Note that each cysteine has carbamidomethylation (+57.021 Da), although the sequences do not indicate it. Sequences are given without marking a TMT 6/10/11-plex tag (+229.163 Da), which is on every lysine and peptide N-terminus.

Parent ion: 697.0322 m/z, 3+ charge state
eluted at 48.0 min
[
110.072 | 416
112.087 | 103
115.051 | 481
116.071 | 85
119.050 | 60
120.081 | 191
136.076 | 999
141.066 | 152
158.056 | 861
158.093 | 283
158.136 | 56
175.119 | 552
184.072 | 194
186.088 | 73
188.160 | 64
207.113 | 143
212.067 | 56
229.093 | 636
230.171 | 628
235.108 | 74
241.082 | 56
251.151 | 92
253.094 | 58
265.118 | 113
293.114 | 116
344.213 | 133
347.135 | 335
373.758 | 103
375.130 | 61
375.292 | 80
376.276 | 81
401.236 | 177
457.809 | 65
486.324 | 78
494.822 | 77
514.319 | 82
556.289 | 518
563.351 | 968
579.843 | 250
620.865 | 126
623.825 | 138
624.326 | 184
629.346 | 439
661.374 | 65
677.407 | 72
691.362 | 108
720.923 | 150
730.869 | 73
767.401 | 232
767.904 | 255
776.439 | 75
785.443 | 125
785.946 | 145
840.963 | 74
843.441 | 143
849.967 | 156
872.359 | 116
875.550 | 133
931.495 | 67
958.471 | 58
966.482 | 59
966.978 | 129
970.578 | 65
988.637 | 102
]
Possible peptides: {"NGIDVDKW(diox)DYFAR": "90%"}
Calculated mass: 2088.0682 Da
Mass error: +3.1 ppm
Explained intensity: 42%
Protein: Deoxynucleoside triphosphate triphosphohydrolase SAMHD1 (Samhd1, Q60710)
Residues: 338-350
Precursor neutral mass: 2088.075 Da
Matched peaks: Y immonium (136.076); cleaved tag (230.171); y1 (175.119); y4 (556.289); b4 (629.346); y1-NH3 (158.093); b9++ isotope (767.904); b9++ (767.401); F immonium (120.081); y7++ isotope (624.326); b2 (401.236); b6 (843.441); y7++ (623.825); b1 (344.213); y6-NH3 (872.359); internal DKW(diox) (691.362); R-NH3 immonium (112.087); b3 (514.319); a3 (486.324); y9++ (730.869)

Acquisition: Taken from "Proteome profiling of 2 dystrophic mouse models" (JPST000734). Species sampled: Mus musculus. Conditions of this sample: strain: C57BL/6 background; material: tibialis anterior muscle; health: mixed: healthy and Duchenne muscular dystrophy models; time: 16 weeks of age; multiplexed genotypes: wild type, mdx, mdx52 (3 mice each); fraction: IEF fraction 45. Protease used: trypsin. Instrument: Q Exactive; fragmentation: HCD.